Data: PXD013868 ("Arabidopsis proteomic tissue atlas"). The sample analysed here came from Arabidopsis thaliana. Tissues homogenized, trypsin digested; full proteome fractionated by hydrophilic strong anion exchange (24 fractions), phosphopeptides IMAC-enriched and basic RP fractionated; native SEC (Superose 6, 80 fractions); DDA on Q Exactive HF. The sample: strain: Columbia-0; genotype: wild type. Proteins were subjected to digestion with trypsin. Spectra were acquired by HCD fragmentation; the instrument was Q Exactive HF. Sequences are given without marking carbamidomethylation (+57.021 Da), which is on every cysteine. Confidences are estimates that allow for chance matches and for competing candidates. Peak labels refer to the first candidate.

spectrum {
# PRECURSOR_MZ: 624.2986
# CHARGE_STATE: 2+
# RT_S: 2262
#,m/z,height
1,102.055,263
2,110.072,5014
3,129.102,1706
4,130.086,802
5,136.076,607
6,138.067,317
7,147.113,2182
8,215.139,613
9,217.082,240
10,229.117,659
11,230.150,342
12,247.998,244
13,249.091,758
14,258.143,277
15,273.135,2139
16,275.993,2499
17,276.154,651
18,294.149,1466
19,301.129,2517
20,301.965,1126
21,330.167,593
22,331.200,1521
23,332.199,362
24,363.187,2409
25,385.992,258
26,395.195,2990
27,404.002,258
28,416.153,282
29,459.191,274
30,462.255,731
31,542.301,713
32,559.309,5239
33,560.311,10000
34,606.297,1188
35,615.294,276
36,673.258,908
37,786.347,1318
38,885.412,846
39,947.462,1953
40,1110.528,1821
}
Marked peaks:
147.113,y1
276.154,y2
363.187,y3
462.255,y4
947.462,y8
1110.528,y9
301.129,b2
416.153,b3
673.258,b5
786.347,b6
885.412,b7
129.102,y1-H2O
130.086,y1-NH3
258.143,y2-H2O
273.135,a2
615.294,prec-H2O 2+
217.082,SE internal
102.055,imm. E
110.072,imm. H
136.076,imm. Y
Sequence: HYDEQLVSEK (99%)
Modifications: none
Elemental formula: C54H82N14O20
Calculated mass: 1246.5830 Da
Error: -0.3 ppm